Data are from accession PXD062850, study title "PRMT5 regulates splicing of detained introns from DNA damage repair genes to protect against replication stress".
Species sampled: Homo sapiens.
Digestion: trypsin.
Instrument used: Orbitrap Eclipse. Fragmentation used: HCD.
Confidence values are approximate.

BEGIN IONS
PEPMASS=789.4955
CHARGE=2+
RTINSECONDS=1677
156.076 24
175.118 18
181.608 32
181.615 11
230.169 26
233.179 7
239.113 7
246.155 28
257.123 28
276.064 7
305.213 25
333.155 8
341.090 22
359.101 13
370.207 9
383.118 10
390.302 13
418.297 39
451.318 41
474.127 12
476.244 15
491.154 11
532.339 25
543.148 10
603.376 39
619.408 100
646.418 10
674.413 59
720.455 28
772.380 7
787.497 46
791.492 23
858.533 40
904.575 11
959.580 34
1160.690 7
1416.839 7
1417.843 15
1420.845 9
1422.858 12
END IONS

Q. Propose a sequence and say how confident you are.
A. [+304.2071]-LNAALATPAK[+304.2071]
Estimated confidence: very high, 99%
Close rivals: none

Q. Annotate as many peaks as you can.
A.
y3: 619.408
b4: 674.413
b5: 787.497
y1: 451.318
b6: 858.533
b3: 603.376
b1: 418.297
b7: 959.580
internal NAA: 257.123
y4: 720.455
whole tag: 305.213
b2: 532.339
y5: 791.492
a1: 390.302
y6: 904.575
a4: 646.418
internal NAAL: 370.207
y9: 1160.690

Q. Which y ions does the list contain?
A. y1, y3, y4, y5, y6 and y9.

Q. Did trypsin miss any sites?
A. Zero.

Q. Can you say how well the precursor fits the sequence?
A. Calculated m/z: 789.4972; error: -2.1 ppm.